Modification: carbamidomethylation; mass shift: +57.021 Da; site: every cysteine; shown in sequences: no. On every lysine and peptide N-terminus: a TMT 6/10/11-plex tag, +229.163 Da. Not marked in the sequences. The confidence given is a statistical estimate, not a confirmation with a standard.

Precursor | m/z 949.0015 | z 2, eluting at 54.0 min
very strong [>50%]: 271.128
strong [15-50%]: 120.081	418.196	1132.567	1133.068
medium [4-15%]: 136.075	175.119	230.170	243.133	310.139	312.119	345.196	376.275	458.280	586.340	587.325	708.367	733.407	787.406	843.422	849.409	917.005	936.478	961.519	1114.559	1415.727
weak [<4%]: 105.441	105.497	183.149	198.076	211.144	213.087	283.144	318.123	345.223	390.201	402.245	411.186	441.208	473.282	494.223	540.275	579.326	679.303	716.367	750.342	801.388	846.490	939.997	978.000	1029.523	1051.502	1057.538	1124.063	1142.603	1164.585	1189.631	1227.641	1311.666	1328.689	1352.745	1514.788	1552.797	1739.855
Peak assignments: 175.12 [y1 +R]; 579.33 [y5]; 708.37 [y6 +E]; 936.48 [y8 +LD]; 1051.50 [y9 +D]; 1164.59 [y10 +I]; 1311.67 [y11 +F]; 1552.80 [y13 +LQ]; 345.20 [b1 +D]; 458.28 [b2 +L]; 586.34 [b3 +Q]; 733.41 [b4 +F]; 846.49 [b5 +I]; 961.52 [b6 +D]; 1189.63 [b8 +LD]; 940.00 [p-H2O++]; 120.08 [immonium F]; 230.17 [intact tag]
Candidate: DLQFIDLDEASFVR (very strong)
Mods: only the fixed ones
Error: +2.8 ppm
Matched intensity: 23%
Bonds covered: 9 of 13
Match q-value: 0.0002
Measured neutral mass: 1895.988 Da

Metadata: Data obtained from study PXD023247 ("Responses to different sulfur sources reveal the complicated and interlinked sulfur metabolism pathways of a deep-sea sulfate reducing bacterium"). The sample material stems from Oceanidesulfovibrio marinus. Digestion enzyme: trypsin. Instrument = Q Exactive Plus; fragmentation = HCD.